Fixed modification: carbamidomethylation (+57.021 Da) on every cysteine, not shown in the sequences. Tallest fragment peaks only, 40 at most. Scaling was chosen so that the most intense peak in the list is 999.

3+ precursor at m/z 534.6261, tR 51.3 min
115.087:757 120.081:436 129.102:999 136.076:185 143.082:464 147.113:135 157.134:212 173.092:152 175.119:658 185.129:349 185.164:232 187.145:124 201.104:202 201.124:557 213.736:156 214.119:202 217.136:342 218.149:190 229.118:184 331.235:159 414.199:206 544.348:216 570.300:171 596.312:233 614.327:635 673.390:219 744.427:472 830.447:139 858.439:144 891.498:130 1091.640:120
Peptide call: LRDAGTPFAEAAAIAK (near certain, 99%)
Modifications: none
Theoretical neutral mass: 1600.8573 Da
Intensity explained: 50%
Bonds covered: 8 of 15
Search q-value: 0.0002
Observed mass: 1600.856 Da
Stretches of unproven order: L1-T6
Peaks accounted for: y1 147.113, y2 218.149, y3 331.235, y6 544.348, y7 673.390, y8 744.427, y9 891.498, b6 614.327, b8 858.439, y1-H2O 129.102, y2-NH3 201.124, b6-H2O 596.312, int AAA 214.119, Imm-F 120.081

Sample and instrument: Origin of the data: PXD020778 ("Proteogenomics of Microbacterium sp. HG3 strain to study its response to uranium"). The sample was sourced from Microbacterium sp. Experimental condition: strain: HG3. The sample was digested using trypsin. The measurements were made on Q Exactive HF.